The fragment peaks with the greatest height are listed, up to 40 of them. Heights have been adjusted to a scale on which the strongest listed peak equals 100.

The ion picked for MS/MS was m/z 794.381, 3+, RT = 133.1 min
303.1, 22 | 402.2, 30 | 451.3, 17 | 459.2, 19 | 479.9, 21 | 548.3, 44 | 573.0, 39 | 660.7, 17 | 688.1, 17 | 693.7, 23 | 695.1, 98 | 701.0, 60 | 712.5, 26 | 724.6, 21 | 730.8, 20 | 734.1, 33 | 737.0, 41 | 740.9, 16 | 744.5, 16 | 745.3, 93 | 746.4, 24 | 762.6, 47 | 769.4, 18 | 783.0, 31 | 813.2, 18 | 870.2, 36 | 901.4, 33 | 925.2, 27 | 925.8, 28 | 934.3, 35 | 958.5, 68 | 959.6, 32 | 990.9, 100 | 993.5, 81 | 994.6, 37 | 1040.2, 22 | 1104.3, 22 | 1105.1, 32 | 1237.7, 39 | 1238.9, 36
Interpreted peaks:
990.9 → y17++
695.1 → y12++
745.3 → y6
993.5 → b8
958.5 → y9
1237.7 → b10
573.0 → y10++
994.6 → b8 isotope
870.2 → y15++
934.3 → y16++
901.4 → y8
959.6 → y9 isotope
402.2 → b3
925.2 → y16-H2O++
712.5 → b11++
746.4 → y6 isotope
693.7 → y18+++
303.1 → b2
1040.2 → y18++
1104.3 → b19++
479.9 → y9++
459.2 → y3
769.4 → b13++
813.2 → y14++
660.7 → y17+++
451.3 → y8++
744.5 → y13++
740.9 → b12++
Top candidate: (+42.01)-MEVIQNHVPFWGGVGNDFHR (confidence 99%)
PTMs: acetylation on the N-terminus
Formula: C108H153N31O29S
Intensity explained: 72%
Backbone bonds with an ion: 14 of 19
From protein: Fungal lipase-like domain-containing protein (PAPYR_12405, A0ABQ8U6H4)
Protein's organism: Paratrimastix pyriformis
Measured neutral mass: 2380.121 Da
Order not shown by the fragments: M1-E2, P9-F10, G15-D17, F18-H19

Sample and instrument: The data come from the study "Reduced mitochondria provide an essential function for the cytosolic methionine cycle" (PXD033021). The sample is from Paratrimastix pyriformis. Recorded for this sample: material: cells; tmt channels: differential centrifugation subcellular fractions (LOPIT). enzyme=trypsin. Setup: Orbitrap Fusion, CID. MS2 resolution: low (0.5 m/z tolerance).